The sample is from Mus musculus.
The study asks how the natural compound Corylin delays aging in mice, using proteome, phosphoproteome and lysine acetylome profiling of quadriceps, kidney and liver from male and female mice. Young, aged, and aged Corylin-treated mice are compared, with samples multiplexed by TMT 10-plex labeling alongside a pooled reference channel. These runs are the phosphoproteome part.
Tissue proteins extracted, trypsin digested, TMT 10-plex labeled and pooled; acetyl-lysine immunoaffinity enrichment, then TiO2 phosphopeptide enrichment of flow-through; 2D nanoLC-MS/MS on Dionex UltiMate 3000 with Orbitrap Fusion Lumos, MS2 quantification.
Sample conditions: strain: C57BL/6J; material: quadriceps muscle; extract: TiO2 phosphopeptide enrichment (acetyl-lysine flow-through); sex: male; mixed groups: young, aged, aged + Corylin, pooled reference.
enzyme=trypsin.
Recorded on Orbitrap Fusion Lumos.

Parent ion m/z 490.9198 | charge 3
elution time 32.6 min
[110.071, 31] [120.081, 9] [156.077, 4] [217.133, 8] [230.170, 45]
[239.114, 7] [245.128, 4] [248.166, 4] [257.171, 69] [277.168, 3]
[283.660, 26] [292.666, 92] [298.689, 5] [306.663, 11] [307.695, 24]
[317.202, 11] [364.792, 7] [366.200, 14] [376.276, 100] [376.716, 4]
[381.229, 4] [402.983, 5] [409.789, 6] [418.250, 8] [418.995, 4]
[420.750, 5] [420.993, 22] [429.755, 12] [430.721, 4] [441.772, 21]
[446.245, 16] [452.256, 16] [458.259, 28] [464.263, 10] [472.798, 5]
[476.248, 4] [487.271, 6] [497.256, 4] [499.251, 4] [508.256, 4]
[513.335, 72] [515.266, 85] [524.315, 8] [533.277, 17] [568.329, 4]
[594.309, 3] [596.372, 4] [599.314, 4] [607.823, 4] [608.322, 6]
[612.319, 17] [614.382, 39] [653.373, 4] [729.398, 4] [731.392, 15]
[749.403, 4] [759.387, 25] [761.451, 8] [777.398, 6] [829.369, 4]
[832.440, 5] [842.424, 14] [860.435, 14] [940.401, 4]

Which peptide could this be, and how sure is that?
[+229.1629]-SES[+79.9663]PFTHK[+229.1629] [near certain]

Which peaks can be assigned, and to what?
110.071: imm. H
120.081: imm. F
217.133: internal PF-28
230.170: whole tag
239.114: internal TH
245.128: internal PF
257.171: y(2)^2
298.689: y(3)-18^2
307.695: y(3)^2
317.202: b(1)
376.276: y(1)
381.229: y(4)^2
418.250: a(2)
420.750: y(5)-18^2
429.755: y(5)^2
446.245: b(2)
458.259: precursor-98^3
464.263: y(6)-98^2
499.251: b(7)-98^2
513.335: y(2)
515.266: b(3)-98
596.372: y(3)-18
612.319: b(4)-98
614.382: y(3)
759.387: b(5)-98
761.451: y(4)
860.435: b(6)-98
940.401: b(6)-18